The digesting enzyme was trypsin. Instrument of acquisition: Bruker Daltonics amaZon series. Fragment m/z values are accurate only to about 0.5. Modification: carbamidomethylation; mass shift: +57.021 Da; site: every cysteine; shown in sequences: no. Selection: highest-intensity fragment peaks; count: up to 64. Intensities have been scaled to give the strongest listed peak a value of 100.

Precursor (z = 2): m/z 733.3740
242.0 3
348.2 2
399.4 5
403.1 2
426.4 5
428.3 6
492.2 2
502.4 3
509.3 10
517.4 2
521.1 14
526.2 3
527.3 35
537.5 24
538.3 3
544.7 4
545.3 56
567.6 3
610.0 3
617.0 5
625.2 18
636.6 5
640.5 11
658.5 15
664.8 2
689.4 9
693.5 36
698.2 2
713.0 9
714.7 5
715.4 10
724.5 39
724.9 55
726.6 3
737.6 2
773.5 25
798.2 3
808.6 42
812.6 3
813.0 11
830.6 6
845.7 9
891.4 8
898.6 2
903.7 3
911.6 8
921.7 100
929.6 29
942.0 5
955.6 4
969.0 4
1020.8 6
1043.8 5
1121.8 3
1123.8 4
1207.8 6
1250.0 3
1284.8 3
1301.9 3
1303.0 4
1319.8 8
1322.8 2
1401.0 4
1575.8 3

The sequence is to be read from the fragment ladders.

Precursor m/z 733.3740 at 2+ works out to 1464.733 Da neutral mass.

y series read C-terminus first; origin at water plus a proton (19.018):
y(n) 537.5: +518.5 = a stretch of undetermined residues
y(n) 636.6: +99.1 = V
y(n) 693.5: +56.9 = G
y(n) 808.6: +115.1 = D
y(n) 921.7: +113.1 = L/I
y(n) 1020.8: +99.1 = V
y(n) 1121.8: +101.0 = T
Intact peptide (MH+) less the final y ion: 343.9 = a stretch of undetermined residues

Reading the b ions from the N-terminus, with a proton (1.007) as the start:
b(n) 545.3: +544.3 = a stretch of undetermined residues
b(n) 658.5: +113.2 = L/I
b(n) 773.5: +115.0 = D
b(n) 830.6: +57.1 = G
b(n) 929.6: +99.0 = V
b(n) 1043.8: +114.2 = N
b(n) 1319.8: +276.0 = maybe E + F, or E + M(+15.99), or L/I + Y; order not shown
Between the last b ion and the whole peptide (MH+ - H2O): 127.9 = K/Q

Sequence with mass gaps: (343.9 Da)TVLDGVN(276.0 Da)(K/Q). Leu and Ile weigh the same, so both are written L.

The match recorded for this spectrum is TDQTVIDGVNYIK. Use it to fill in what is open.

TDQ weighs 344.133, for the gap of 343.9.
YI weighs 276.147, for the gap of 276.0.
Its calculated mass is 1464.746 Da, and the precursor gives 1464.733.

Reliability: high, 99%
Annotation:
921.7	y8
545.3	b5
808.6	y7
724.5	prec-H2O^2
693.5	y6
527.3	b5-H2O
929.6	b9
773.5	b7
537.5	y4
658.5	b6
640.5	b6-H2O
1319.8	b12
911.6	b9-H2O
830.6	b8
1020.8	y9
428.3	b4-H2O
1043.8	b10
636.6	y5
1301.9	b12-H2O
1121.8	y10
903.7	y8-H2O
538.3	y4 13C
812.6	b8-H2O
517.4	a5